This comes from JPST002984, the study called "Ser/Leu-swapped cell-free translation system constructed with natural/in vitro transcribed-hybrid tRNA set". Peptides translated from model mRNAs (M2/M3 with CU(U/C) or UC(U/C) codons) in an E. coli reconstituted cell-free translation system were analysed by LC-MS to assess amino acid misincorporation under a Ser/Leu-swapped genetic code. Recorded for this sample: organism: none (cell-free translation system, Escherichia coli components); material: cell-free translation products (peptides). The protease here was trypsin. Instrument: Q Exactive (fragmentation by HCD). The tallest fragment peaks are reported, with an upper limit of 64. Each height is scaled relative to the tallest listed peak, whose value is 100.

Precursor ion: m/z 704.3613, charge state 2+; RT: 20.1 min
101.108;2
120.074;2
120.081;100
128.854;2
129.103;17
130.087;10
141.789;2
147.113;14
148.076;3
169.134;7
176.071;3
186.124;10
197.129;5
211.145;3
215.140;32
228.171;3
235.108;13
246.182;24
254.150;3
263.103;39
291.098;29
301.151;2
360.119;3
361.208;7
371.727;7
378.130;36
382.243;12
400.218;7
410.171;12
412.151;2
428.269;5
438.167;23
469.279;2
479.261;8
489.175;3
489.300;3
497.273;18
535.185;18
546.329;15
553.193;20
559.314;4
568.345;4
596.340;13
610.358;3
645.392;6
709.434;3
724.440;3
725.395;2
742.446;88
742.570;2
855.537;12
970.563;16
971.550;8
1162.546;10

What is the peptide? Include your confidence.
(fo)-FDFDLPVGKDVK, 0.90

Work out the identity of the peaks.
101.108 (Imm-K) | 120.081 (Imm-F) | 129.103 (y1-H2O) | 130.087 (y1-NH3) | 147.113 (y1) | 148.076 (a1) | 169.134 (internal-PV-CO) | 176.071 (b1) | 186.124 (internal-GK) | 197.129 (internal-PV) | 211.145 (internal-LP) | 228.171 (y2-H2O) | 246.182 (y2) | 254.150 (internal-PVG) | 263.103 (a2) | 291.098 (b2) | 301.151 (internal-GKD) | 361.208 (y3) | 371.727 (y7++) | 378.130 (internal-DFD) | 382.243 (internal-PVGK) | 400.218 (internal-VGKD) | 410.171 (a3) | 428.269 (y8++) | 438.167 (b3) | 489.300 (y4) | 497.273 (internal-PVGKD) | 535.185 (b4-H2O) | 546.329 (y5) | 553.193 (b4) | 559.314 (y10++) | 596.340 (internal-PVGKDV) | 645.392 (y6) | 724.440 (y7-H2O) | 742.446 (y7) | 855.537 (y8) | 970.563 (y9) | 1162.546 (b10)